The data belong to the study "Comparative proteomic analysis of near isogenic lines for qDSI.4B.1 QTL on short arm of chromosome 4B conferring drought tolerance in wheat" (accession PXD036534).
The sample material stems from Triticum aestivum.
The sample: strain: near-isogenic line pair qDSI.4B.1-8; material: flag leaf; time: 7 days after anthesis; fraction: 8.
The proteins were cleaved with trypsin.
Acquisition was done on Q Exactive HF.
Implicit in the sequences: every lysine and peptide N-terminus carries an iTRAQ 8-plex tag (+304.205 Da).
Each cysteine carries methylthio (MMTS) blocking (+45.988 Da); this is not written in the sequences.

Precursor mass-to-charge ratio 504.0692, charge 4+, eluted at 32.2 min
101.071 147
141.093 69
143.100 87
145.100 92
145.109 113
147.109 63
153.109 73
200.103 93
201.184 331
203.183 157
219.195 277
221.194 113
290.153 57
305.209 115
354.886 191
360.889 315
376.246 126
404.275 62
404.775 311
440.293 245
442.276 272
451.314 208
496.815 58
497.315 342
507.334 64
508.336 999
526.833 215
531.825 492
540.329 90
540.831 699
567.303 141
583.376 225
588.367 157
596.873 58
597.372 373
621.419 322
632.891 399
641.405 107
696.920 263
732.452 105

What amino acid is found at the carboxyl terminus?
Lysine, symbol K.

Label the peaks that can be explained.
451.314 is y1+ +K; 508.336 is y2+ +G; 621.419 is y3+ +L; 376.246 is b1+ +A; 404.775 is b2++ +K; 440.293 is b3++ +A; 497.315 is b4++ +N; 540.831 is b5++ +S; 597.372 is b6++ +L; 632.891 is b7++ +A; 696.920 is b8++ +Q; 732.452 is y4-NH3+; 531.825 is b5-H2O++; 588.367 is b6-H2O++; 200.103 is int. AQ; 101.071 is immonium Q; 305.209 is cleaved tag

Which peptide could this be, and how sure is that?
AKANSLAQLGK
How sure: confident, 99%

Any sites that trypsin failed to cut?
After K2; 1 in total.

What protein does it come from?
Fructose-bisphosphate aldolase (FBA6, A0A9R1GUC0), residues 357 to 367 (shared; other genes: 4).